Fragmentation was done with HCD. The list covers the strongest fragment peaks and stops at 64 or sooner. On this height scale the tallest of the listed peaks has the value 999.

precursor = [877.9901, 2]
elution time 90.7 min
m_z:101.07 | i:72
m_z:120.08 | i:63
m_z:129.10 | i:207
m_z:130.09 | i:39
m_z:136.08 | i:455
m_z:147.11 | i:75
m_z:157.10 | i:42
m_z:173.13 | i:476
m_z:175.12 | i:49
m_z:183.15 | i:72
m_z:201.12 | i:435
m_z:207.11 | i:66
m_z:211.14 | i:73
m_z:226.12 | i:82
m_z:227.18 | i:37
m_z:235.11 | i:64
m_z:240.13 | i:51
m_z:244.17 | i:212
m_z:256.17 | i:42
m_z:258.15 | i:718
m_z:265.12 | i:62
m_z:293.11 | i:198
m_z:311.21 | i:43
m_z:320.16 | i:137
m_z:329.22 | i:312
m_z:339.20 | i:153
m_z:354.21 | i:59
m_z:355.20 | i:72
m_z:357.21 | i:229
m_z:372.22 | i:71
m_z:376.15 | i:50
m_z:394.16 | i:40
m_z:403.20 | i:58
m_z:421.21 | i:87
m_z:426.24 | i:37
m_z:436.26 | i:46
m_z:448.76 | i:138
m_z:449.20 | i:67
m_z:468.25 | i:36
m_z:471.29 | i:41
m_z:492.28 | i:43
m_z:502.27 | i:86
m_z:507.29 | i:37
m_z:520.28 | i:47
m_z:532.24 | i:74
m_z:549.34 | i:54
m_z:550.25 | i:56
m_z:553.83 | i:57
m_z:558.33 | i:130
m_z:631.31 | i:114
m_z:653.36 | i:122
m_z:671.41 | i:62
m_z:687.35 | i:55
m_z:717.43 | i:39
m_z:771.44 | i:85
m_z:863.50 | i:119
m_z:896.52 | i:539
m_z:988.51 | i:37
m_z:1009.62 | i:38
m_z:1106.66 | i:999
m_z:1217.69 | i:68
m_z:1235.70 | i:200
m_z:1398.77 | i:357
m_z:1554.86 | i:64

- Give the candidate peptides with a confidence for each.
  TVGVYEPLPQLSVQPK (confident, 99%)

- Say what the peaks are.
  y10 = 1106.66, b3 = 258.15, y8 = 896.52, a2 = 173.13, imm. Y = 136.08, b2 = 201.12, y12 = 1398.77, a4 = 329.22, b4 = 357.21, y2 = 244.17, y1-H2O = 129.10, y11 = 1235.70, internal YE = 293.11, b4-H2O = 339.20, y8^2 = 448.76, internal GVY = 320.16, y5 = 558.33, internal PQLSVQ = 653.36, b6-H2O = 631.31, b5-H2O = 502.27, internal PQ = 226.12, y1 = 147.11, internal PL = 211.14, internal PL-CO = 183.15, imm. Q = 101.07, y3-NH3 = 355.20, y3 = 372.22, y11-H2O = 1217.69, internal GVYE = 449.20, y14 = 1554.86, internal YE-CO = 265.12, y6 = 671.41, y3-H2O = 354.21, y10^2 = 553.83, internal PLPQL = 549.34, b3-H2O = 240.13, b5 = 520.28, internal PLPQ = 436.26, a5 = 492.28, internal VGV = 256.17, internal VG = 157.10, y4 = 471.29, y1-NH3 = 130.09, y9 = 1009.62, internal PQLS = 426.24